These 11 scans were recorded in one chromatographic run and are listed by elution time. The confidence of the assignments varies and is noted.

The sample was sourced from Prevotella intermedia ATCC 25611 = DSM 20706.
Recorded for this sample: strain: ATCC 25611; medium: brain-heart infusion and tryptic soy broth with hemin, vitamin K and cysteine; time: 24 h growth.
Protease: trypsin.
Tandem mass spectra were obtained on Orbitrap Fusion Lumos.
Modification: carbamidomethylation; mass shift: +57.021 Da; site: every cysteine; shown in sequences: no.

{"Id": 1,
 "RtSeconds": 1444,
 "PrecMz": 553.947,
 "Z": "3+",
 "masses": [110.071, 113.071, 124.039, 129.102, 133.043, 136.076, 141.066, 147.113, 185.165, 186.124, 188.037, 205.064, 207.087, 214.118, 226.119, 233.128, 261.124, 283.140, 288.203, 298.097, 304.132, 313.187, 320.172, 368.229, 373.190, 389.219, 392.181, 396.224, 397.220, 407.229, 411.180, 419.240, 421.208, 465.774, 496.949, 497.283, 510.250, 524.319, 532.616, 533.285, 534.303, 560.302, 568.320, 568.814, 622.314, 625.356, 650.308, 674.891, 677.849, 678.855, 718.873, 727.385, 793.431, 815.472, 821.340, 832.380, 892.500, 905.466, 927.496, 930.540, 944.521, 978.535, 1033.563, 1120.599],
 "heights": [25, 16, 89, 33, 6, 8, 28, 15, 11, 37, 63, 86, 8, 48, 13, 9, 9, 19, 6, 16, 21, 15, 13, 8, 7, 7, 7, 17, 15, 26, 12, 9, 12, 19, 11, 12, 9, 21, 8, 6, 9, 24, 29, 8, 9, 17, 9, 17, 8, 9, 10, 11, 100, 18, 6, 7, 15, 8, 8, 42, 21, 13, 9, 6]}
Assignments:
y1 +K	147.113
y3 +PY	407.229
y8	930.540
y8^2+	465.774
y10^2+ +CH[+15.9949]	622.314
y11^2+ +L	678.855
b2 +GM[+15.9949]	205.064
b3 +V	304.132
y1-18	129.102
y3-18	389.219
b2-64	141.066
parent-64^3+	532.616
internal PGQ	283.140
internal VLC	373.190
internal PGQI	396.224
internal PGQIK	524.319
Imm-H	110.071
Imm-C(cam)	133.043
Imm-Y	136.076
ID: GM[+15.9949]VLCH[+15.9949]PGQIKPYK
Chance of being right: 40%

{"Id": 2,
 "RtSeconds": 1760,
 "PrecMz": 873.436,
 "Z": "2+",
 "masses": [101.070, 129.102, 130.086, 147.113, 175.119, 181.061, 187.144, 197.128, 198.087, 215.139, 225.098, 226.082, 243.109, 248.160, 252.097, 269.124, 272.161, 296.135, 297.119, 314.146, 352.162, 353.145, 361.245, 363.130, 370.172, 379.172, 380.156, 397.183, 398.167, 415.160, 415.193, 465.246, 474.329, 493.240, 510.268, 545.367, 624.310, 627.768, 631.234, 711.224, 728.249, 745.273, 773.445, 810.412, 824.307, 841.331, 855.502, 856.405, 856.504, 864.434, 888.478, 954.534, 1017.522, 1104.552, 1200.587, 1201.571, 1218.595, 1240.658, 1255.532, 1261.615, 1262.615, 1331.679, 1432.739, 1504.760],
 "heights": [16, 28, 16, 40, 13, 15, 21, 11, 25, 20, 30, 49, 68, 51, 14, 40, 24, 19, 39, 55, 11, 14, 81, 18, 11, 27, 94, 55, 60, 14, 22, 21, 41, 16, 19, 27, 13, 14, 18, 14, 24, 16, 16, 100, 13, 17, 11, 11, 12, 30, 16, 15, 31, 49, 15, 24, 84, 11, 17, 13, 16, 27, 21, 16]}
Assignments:
y1 +K	147.113
y2 +T	248.160
y3 +L	361.245
y4 +I	474.329
y5 +A	545.367
y7 +NN	773.445
y8 +D	888.478
y9 +E	1017.522
y10 +S	1104.552
y11 +N	1218.595
y12 +I	1331.679
y13 +T	1432.739
b2 +QN	243.109
b3 +A	314.146
b4 +T	415.193
y1-18	129.102
y1-17	130.086
y11-18	1200.587
y11-17	1201.571
b2-18	225.098
b2-17	226.082
b3-18	296.135
b3-17	297.119
b4-18	397.183
b4-17	398.167
b5-18	510.268
b6-18	624.310
a1	101.070
parent-18^2+	864.434
internal TI-28	187.144
internal TI-18	197.128
internal TI	215.139
internal DNNA	415.160
ID: QNATINSEDNNAILTK
Chance of being right: 99%

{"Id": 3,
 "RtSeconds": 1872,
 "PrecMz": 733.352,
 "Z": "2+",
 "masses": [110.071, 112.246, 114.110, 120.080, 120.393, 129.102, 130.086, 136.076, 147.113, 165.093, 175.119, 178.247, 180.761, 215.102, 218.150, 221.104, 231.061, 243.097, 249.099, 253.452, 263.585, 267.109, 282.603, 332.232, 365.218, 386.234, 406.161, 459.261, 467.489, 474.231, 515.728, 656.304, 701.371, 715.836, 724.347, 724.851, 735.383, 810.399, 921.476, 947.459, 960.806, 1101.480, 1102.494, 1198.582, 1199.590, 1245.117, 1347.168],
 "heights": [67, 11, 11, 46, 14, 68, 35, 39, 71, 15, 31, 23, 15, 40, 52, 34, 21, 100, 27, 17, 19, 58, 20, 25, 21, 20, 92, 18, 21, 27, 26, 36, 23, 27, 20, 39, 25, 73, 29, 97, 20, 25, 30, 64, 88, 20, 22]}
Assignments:
y1 +K	147.113
y2 +A	218.150
y3 +F	365.218
y8	810.399
y9 +H	947.459
y9^2+	474.231
b2 +[+26.0157]-SE	243.097
b3 +Y	406.161
b5 +IH	656.304
b9^2+	515.728
b10 +A	1101.480
y1-18	129.102
y1-17	130.086
a2	215.102
parent-18^2+	724.347
Imm-H	110.071
Imm-F	120.080
Imm-Y	136.076
ID: [+26.0157]-SEYIHSTGEAFAK
Chance of being right: 80%

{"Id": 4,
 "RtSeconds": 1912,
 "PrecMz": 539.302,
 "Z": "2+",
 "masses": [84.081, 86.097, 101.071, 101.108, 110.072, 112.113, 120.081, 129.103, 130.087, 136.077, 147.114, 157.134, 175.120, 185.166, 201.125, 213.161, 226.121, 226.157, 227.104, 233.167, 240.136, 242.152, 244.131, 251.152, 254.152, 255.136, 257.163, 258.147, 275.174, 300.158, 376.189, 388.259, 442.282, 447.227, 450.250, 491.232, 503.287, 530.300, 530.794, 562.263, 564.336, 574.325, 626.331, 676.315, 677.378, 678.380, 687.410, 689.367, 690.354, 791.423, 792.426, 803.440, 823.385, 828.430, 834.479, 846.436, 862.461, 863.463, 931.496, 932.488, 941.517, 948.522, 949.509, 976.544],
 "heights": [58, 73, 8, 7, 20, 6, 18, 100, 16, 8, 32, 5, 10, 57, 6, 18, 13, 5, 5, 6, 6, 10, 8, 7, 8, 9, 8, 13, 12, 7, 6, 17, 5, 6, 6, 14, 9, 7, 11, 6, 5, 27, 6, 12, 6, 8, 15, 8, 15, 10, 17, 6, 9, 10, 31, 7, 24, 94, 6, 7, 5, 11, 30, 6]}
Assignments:
y1 +K	147.114
y2 +Q	275.174
y3 +L	388.259
y4 +D	503.287
y5 +A	574.325
y6 +L	687.410
y7 +F	834.479
y8 +N[+0.9840]	949.509
b2 +KN[+0.9840]	244.131
b6	690.354
b7 +L	803.440
b8 +Q	931.496
y1-18	129.103
y1-17	130.087
y2-18	257.163
y2-17	258.147
y8-17	932.488
b2-18	226.121
b2-17	227.104
a1	101.108
parent-18^2+	530.300
parent-17^2+	530.794
internal LAD	300.158
internal N[+0.9840]FL	376.189
internal N[+0.9840]FLA	447.227
Imm-K-17	84.081
Imm-L/I	86.097
Imm-Q	101.071
Imm-F	120.081
ID: KN[+0.9840]FLADLQK
Chance of being right: 99%

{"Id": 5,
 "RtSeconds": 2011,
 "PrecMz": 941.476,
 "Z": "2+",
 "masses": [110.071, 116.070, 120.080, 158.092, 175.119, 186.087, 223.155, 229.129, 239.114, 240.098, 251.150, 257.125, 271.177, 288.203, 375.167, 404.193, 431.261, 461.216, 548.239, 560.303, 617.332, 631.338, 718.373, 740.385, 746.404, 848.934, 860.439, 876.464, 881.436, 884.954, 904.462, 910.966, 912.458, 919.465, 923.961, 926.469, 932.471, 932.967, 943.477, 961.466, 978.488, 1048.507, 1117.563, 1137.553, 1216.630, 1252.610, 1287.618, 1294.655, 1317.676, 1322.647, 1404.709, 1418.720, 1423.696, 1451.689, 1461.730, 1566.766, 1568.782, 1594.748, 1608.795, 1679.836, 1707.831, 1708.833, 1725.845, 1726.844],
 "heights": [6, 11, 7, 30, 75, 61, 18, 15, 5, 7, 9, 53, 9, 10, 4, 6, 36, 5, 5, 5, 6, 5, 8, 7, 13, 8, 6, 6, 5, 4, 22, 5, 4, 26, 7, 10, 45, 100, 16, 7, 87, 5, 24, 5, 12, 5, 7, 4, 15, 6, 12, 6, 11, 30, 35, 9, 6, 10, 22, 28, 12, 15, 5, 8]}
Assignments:
y1 +R	175.119
y2 +L	288.203
y3 +E[+14.0157]	431.261
y4 +E	560.303
y5 +A	631.338
y6 +S	718.373
y7 +Y	881.436
y8 +P	978.488
y10^2+ +VR	617.332
y15^2+	848.934
b2 +NA	186.087
b3 +A	257.125
b4 +F	404.193
b5 +G	461.216
b9	904.462
b13	1322.647
b14 +E	1451.689
b15 +E[+14.0157]	1594.748
b16 +L	1707.831
y2-17	271.177
y8-17	961.466
y9-17	1117.563
y10-17	1216.630
y11-17	1317.676
y12-17	1404.709
y13-17	1461.730
y14-17	1608.795
y15-17	1679.836
b3-18	239.114
b3-17	240.098
a2	158.092
a3	229.129
a9	876.464
a13	1294.655
a14	1423.696
parent-18^2+	932.471
parent-17^2+	932.967
internal PYSAE	548.239
Imm-F	120.080
b16 M+1	1708.833
ID: NAAFGSTVRPYSAEE[+14.0157]LR
Chance of being right: 90%

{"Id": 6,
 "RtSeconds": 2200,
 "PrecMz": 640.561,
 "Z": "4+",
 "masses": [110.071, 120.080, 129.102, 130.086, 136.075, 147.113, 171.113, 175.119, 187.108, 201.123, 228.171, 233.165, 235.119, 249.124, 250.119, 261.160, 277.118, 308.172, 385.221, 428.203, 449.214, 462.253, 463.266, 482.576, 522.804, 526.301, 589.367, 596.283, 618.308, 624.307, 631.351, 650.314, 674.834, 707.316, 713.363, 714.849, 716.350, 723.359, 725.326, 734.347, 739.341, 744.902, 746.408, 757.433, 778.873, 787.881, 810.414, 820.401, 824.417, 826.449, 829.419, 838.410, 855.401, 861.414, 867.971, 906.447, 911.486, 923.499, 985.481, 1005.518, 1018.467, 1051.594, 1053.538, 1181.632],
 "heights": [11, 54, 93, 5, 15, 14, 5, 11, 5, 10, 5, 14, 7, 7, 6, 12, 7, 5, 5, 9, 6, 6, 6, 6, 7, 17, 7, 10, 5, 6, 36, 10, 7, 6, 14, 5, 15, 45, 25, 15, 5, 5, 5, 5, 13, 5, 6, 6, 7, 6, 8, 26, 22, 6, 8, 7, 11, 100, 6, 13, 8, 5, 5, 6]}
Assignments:
y1 +K	147.113
y5	618.308
y6 +K	746.408
y10^2+	624.307
y11^2+ +T	674.834
y12^2+ +P	723.359
y12^3+	482.576
y13^2+ +E	787.881
y14^2+ +F	861.414
b2 +HP	235.119
b4 +DV	449.214
b5 +F	596.283
b6 +E	725.326
b7 +L	838.410
b8 +F	985.481
y1-18	129.102
y1-17	130.086
y2-17	201.123
y12-17^2+	714.849
y13-18^2+	778.873
b6-18	707.316
b7-18	820.401
a7	810.414
Imm-H	110.071
Imm-F	120.080
ID: HPDVFELFEPTEDEKKE[+14.0157]QEAK
Chance of being right: 45%
Not ruled out: HPDVFELFEPTEDEKKEQE[+14.0157]AK, 45%
These differ only in where the modification sits.

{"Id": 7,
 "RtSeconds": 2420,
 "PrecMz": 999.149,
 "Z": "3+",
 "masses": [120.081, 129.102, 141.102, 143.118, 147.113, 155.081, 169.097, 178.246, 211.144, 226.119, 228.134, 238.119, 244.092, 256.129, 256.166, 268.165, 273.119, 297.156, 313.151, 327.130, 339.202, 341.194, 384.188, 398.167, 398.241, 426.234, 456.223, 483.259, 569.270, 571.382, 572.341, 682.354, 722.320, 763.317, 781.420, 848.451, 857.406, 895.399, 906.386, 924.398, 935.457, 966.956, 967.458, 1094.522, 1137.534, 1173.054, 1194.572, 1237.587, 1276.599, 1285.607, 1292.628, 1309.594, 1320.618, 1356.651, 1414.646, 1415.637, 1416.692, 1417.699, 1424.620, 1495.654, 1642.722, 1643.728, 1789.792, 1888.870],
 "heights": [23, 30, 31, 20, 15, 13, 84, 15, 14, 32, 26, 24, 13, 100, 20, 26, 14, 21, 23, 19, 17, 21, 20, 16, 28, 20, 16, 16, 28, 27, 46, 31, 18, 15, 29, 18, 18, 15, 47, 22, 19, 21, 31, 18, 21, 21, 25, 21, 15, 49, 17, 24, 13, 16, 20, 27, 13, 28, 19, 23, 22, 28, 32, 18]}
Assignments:
y1 +K	147.113
y3 +GH	341.194
y4 +D	456.223
y6 +HE	722.320
y7 +W[+15.9949]	924.398
y10 +AAK	1194.572
y11 +D	1309.594
y12 +D	1424.620
y13 +A	1495.654
y14 +F	1642.722
y15 +F	1789.792
y15^2+	895.399
y16 +V	1888.870
y20^2+	1137.534
y21^2+ +A	1173.054
y24^2+ +PGA	1285.607
b3 +GLP	268.165
b4 +A	339.202
b5 +S	426.234
b27^2+	1356.651
y1-18	129.102
y7-18	906.386
y24-18^2+	1276.599
y25-17^2+	1320.618
a2	143.118
a5	398.241
internal PGA	226.119
internal PAS-18	238.119
internal PAS	256.129
internal SGQ	273.119
internal PGAA	297.156
internal ASPG	313.151
internal PGAAS	384.188
Imm-F	120.081
y14 M+1	1643.728
ID: GLPASPGAASGQIVFFADDAAKW[+15.9949]HEDGHK
Chance of being right: 90%

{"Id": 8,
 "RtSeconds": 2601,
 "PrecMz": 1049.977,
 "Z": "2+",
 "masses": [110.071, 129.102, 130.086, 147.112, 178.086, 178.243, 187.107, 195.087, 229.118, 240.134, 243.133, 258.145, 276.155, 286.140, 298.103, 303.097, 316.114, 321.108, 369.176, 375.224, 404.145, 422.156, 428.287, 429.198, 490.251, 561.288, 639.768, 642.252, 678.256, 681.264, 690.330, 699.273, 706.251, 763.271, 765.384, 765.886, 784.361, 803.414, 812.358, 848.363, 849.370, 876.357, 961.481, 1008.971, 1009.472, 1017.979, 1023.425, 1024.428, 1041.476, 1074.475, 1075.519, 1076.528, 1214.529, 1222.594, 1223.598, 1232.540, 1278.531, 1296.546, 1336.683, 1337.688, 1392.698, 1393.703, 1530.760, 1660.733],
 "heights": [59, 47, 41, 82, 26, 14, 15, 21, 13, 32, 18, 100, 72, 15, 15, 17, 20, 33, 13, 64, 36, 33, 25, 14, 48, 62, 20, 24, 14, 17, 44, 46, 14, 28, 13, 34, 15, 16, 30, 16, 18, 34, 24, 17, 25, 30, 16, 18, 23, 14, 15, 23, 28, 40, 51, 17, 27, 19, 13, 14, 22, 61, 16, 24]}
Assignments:
y1 +K	147.112
y2 +E	276.155
y3 +V	375.224
y4 +D	490.251
y5 +A	561.288
y6 +E	690.330
y7 +I	803.414
y9 +GT	961.481
y10 +N	1075.519
y11 +F	1222.594
y13 +GI	1392.698
y14^2+ +H	765.384
b8	1024.428
y1-18	129.102
y1-17	130.086
y2-18	258.145
b11-64	1232.540
b11-18	1278.531
b11-18^2+	639.768
b15-64	1660.733
parent-64^2+	1017.979
internal HG	195.087
internal VE	229.118
internal IE	243.133
internal ADV	286.140
internal EAD-18	298.103
internal EAD	316.114
internal IEAD	429.198
Imm-H	110.071
y11 M+1	1223.598
ID: [+43.0058]-YDTM[+15.9949]HGIFNGTIEADVEK
Chance of being right: 70%

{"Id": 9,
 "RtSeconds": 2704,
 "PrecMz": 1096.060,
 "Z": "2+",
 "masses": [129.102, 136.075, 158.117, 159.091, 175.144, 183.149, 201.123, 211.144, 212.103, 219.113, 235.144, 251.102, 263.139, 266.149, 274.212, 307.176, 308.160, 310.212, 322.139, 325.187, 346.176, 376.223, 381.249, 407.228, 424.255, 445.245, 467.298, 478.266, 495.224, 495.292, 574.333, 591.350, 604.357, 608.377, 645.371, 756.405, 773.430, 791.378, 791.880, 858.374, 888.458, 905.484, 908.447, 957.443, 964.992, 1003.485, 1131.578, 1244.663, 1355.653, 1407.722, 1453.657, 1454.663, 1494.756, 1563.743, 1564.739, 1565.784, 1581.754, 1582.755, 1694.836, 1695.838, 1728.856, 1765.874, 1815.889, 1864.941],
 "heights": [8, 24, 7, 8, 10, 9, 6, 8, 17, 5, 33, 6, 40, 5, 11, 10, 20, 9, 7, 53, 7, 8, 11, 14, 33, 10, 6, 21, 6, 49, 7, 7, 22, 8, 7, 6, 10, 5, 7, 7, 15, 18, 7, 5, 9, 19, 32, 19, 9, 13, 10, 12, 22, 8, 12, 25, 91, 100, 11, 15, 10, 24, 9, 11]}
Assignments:
y7	773.430
y8 +D	888.458
y9 +D	1003.485
y10 +K	1131.578
y11 +I	1244.663
y12 +Y	1407.722
y13 +S	1494.756
y14 +A	1565.784
y15 +Y	1728.856
y16 +S	1815.889
y16^2+	908.447
y17^2+ +L	964.992
b2 +YV	263.139
b3 +L	376.223
y1-18	129.102
y7-17	756.405
b4-18	445.245
a2	235.144
internal SYA	322.139
Imm-Y	136.075
Imm-W	159.091
ID: YVLSYASYIKDDK[+27.9949]AGGWVK
Chance of being right: 70%

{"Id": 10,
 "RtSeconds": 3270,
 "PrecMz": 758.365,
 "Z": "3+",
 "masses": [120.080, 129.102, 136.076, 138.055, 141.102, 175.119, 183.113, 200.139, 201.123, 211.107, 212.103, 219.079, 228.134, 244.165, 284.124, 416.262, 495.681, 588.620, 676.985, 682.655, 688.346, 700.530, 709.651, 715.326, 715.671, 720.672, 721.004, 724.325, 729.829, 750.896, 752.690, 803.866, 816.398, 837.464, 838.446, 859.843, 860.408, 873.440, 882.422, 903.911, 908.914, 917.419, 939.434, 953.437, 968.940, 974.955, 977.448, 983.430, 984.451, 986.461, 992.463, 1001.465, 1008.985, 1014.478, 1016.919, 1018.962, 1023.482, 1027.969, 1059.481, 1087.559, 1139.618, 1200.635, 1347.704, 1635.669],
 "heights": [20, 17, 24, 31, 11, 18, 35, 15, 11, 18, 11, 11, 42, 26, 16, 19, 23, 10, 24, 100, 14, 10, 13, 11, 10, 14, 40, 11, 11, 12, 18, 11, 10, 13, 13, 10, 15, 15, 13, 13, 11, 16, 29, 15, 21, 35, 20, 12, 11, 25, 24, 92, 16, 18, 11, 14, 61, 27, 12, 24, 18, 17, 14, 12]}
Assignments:
y1 +R	175.119
y4 +GIA	416.262
y9	873.440
y17^2+	939.434
y18^2+ +A	974.955
y19^2+ +P	1023.482
y19^3+	682.655
y20^3+ +N	720.672
b2 +LN	228.134
y19-18^2+	1014.478
b2-17	211.107
a2	200.139
parent-17^3+	752.690
Imm-F	120.080
Imm-Y	136.076
ID: LNPADLYVTVFEGSPSEGIAR with a potassium ion in place of a proton (+37.956 Da) (unlocalised)
Chance of being right: 40%

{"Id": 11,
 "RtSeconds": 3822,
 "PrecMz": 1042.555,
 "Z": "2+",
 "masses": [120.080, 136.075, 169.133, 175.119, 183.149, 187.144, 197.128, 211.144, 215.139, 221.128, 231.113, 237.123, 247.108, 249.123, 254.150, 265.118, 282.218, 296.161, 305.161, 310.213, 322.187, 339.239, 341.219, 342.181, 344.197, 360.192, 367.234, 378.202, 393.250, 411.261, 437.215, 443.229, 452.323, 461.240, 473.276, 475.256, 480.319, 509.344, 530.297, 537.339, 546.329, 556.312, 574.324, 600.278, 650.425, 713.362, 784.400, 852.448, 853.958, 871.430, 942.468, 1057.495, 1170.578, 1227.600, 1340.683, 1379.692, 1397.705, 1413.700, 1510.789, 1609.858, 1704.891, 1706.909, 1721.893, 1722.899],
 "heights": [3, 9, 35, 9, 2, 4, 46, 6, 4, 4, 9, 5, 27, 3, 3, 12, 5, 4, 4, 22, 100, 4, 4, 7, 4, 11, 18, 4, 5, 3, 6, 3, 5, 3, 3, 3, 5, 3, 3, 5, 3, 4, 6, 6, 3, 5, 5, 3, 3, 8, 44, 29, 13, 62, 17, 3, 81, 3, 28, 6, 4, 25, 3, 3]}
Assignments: no assignments
ID: none found